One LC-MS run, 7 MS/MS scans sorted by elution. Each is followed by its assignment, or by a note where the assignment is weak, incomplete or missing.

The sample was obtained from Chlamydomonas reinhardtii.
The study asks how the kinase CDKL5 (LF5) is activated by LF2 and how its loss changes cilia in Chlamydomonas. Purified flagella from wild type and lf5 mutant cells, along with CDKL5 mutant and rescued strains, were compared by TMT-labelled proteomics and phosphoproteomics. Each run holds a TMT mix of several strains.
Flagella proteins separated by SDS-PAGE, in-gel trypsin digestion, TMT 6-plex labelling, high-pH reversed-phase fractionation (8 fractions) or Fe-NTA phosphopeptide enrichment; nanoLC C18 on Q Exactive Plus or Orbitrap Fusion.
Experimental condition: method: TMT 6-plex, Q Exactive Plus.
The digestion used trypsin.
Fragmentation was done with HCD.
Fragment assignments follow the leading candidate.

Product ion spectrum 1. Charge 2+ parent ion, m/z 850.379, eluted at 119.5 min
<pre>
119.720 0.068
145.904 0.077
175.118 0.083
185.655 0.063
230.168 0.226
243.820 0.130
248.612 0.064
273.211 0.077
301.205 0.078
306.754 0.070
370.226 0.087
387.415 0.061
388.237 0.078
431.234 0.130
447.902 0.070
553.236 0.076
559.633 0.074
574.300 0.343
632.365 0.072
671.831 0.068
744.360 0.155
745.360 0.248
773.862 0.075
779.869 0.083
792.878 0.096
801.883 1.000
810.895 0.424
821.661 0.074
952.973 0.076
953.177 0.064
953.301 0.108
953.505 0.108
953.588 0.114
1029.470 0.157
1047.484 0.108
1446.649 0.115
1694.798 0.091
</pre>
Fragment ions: 175.118 -> y1 +R; 431.234 -> y4 +GAQ; 744.360 -> y7 +PSE; 301.205 -> b1 +[TMT6plex]-A; 388.237 -> b2 +S; 574.300 -> b4 +AD; 370.226 -> b2-H2O; 273.211 -> a1; 230.168 -> whole tag
Best candidate: [TMT6plex]-ASADGTGS[Phospho]PSEGAQR
Probability: 0.70
Alternative assignments: [TMT6plex]-ASADGT[Phospho]GSPSEGAQR [0.15]
The doubt is over which residue is modified.
Organism: Chlamydomonas reinhardtii

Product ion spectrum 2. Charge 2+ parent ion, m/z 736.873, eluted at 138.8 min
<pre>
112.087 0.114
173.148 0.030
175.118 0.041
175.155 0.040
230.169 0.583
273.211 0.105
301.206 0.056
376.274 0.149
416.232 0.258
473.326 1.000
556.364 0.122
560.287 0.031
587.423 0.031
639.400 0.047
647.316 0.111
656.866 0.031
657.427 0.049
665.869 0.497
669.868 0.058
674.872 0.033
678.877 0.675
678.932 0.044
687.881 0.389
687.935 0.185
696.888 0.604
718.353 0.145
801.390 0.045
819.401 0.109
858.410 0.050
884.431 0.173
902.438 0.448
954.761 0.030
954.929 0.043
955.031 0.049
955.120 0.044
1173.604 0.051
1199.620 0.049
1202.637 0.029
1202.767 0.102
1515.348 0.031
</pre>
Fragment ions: 376.274 -> y1 +K[TMT6plex]; 473.326 -> y2 +P; 301.206 -> b1 +[TMT6plex]-A; 416.232 -> b2 +D; 560.287 -> b4 +GS; 647.316 -> b5 +S; 718.353 -> b6 +A; 819.401 -> b7 +T; 556.364 -> y3-H3PO4; 801.390 -> b7-H2O; 902.438 -> b8-H3PO4; 273.211 -> a1; 687.881 -> parent-H3PO4++; 230.169 -> whole tag
Best candidate: [TMT6plex]-ADGSSATT[Phospho]PK[TMT6plex]
Probability: 0.99
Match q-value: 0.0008 | Organism: Chlamydomonas reinhardtii | Stretches of unproven order: G3-S4

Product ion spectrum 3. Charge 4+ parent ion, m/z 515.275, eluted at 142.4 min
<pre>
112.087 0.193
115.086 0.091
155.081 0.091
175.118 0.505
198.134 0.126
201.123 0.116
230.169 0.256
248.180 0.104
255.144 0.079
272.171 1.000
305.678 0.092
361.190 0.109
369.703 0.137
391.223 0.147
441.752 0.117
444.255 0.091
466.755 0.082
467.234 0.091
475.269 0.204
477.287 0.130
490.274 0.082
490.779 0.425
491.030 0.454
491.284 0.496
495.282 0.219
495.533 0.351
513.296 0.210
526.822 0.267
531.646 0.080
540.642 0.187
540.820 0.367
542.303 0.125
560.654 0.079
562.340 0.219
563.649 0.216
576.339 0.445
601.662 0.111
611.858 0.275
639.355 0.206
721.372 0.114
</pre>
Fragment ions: 175.118 -> y1 +R; 272.171 -> y2 +P; 441.752 -> b7++; 491.284 -> b8++ +V; 540.820 -> b9++ +V; 576.339 -> b10++ +A; 611.858 -> b11++ +A; 540.642 -> b15+++; 255.144 -> y2-NH3; 369.703 -> y7-H3PO4++; 490.274 -> y10-H3PO4++; 513.296 -> b3-NH3; 305.678 -> b4-NH3++; 490.779 -> parent-H3PO4++++; 155.081 -> int(PG); 201.123 -> int(TV); 112.087 -> R-NH3 immonium; 230.169 -> whole tag; 491.030 -> parent-H3PO4++++ isotope
Best candidate: [TMT6plex]-GSRPPGTVVAAPGSRS[Phospho]PR
Probability: 0.95
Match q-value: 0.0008 | Organism: Chlamydomonas reinhardtii | Stretches of unproven order: G1-T7, P12-R15

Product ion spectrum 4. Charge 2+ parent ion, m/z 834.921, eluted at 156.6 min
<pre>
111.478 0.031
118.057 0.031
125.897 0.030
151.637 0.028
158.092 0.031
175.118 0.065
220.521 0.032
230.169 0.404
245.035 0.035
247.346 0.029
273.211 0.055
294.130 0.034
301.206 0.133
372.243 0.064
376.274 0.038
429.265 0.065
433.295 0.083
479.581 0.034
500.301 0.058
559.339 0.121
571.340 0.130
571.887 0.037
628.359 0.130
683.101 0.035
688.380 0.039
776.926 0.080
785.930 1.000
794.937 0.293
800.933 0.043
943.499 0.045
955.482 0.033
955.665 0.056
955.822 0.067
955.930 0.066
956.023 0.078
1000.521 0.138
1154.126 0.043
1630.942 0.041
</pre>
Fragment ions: 376.274 -> y1 +K[TMT6plex]; 433.295 -> y2 +G; 301.206 -> b1 +[TMT6plex]-A; 372.243 -> b2 +A; 429.265 -> b3 +G; 500.301 -> b4 +A; 571.340 -> b5 +A; 628.359 -> b6 +G; 559.339 -> y4-H3PO4; 688.380 -> y5-H3PO4; 943.499 -> y8-H3PO4; 1000.521 -> y9-H3PO4; 273.211 -> a1; 785.930 -> parent-H3PO4++; 230.169 -> whole tag
Best candidate: [TMT6plex]-AAGAAGPGTEGS[Phospho]GK[TMT6plex]
Probability: 0.95
Organism: Chlamydomonas reinhardtii | Stretches of unproven order: P7-S12

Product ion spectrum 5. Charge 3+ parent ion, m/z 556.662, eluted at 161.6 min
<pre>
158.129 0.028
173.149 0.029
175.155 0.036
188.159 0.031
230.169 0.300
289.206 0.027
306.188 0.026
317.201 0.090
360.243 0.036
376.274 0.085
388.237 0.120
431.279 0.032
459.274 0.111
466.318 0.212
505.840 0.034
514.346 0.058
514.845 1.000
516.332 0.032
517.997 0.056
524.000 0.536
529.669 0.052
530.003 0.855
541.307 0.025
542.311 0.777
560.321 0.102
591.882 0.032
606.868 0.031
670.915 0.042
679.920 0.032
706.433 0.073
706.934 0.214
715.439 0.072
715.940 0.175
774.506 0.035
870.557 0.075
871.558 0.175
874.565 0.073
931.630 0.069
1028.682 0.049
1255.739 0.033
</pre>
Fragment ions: 376.274 -> y1 +K[TMT6plex]; 931.630 -> y4 +PTK[TMT6plex]; 466.318 -> y4++; 1028.682 -> y5 +P; 514.845 -> y5++; 317.201 -> b1 +[TMT6plex]-S; 388.237 -> b2 +A; 459.274 -> b3 +A; 505.840 -> y5-H2O++; 591.882 -> y7-H3PO4++; 542.311 -> b4-H3PO4; 289.206 -> a1; 360.243 -> a2; 431.279 -> a3; 524.000 -> parent-H3PO4+++; 230.169 -> whole tag
Best candidate: [TMT6plex]-SAAT[Phospho]PPTK[TMT6plex]K[TMT6plex]
Probability: 0.95
Organism: Chlamydomonas reinhardtii | Stretches of unproven order: P6-K8

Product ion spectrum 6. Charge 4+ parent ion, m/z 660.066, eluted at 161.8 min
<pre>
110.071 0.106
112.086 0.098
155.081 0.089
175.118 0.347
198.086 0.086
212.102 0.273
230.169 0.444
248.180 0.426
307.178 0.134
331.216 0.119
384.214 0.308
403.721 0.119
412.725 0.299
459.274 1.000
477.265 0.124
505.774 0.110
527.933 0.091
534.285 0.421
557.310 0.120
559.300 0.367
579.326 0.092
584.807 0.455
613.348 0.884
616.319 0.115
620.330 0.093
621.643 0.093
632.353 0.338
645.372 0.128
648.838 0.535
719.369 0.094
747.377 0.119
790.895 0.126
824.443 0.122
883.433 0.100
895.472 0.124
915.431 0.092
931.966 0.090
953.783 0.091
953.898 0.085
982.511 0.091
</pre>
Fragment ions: 175.118 -> y1 +R; 645.372 -> y6; 331.216 -> b1 +[TMT6plex]-T; 459.274 -> b2 +Q; 613.348 -> b4 +PG; 824.443 -> b7 +PGG; 895.472 -> b8 +A; 982.511 -> b9 +S; 477.265 -> y10-H3PO4++; 505.774 -> y11-H3PO4++; 534.285 -> y12-H3PO4++; 584.807 -> y13-H3PO4++; 620.330 -> y14-H3PO4++; 648.838 -> y15-H3PO4++; 915.431 -> y22-H3PO4++; 155.081 -> int(PG); 212.102 -> int(GPG); 112.086 -> R-NH3 immonium; 230.169 -> whole tag
Best candidate: [TMT6plex]-TQPGPGGASGGM[Oxidation]GATGGPAS[Phospho]AGGSLRR
Probability: 0.85
Alternative assignments: [TMT6plex]-TQPGPGGASGGM[Oxidation]GATGGPASAGGS[Phospho]LRR [0.10]
The doubt is over which residue is modified.
Organism: Chlamydomonas reinhardtii | Stretches of unproven order: P3-G4, P5-G7, G10-A21, G22-R26

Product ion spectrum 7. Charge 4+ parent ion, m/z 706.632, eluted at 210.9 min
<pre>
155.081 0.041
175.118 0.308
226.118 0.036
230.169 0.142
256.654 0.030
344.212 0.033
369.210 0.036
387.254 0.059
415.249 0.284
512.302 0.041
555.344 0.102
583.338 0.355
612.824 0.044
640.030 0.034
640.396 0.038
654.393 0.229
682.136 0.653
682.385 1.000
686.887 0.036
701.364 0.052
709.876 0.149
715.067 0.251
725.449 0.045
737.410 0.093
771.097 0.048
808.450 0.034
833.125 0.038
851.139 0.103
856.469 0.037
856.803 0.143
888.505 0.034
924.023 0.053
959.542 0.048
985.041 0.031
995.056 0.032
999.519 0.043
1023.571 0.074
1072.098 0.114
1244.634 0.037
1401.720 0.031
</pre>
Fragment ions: 175.118 -> y1 +R; 999.519 -> y11; 344.212 -> b2 +[TMT6plex]-GG; 415.249 -> b3 +A; 512.302 -> b4 +P; 583.338 -> b5 +A; 737.410 -> b7 +PG; 808.450 -> b8 +A; 654.393 -> b11++ +AAK[TMT6plex]; 612.824 -> y13-H3PO4++; 709.876 -> y15-H3PO4++; 888.505 -> y16-H3PO4++; 924.023 -> y17-H3PO4++; 959.542 -> y18-H3PO4++; 995.056 -> y19-H3PO4++; 1023.571 -> y20-H3PO4++; 1072.098 -> y21-H3PO4++; 387.254 -> a3; 555.344 -> a5; 682.136 -> parent-H3PO4++++; 155.081 -> int(PG); 226.118 -> int(GAP); 725.449 -> int(PGAAAK[TMT6plex]); 230.169 -> whole tag; 682.385 -> parent-H3PO4++++ isotope
Best candidate: [TMT6plex]-GGAPAPGAAAK[TMT6plex]PPS[Phospho]RGGPAGGSILDR
Probability: 0.90
Alternative assignments: [TMT6plex]-GGAPAPGAAAK[TMT6plex]PPSRGGPAGGS[Phospho]ILDR [0.10]
The doubt is over which residue is modified.
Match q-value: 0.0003 | Organism: Chlamydomonas reinhardtii | Stretches of unproven order: G1-G2, P6-G7, A9-K11, P12-R15, G16-D25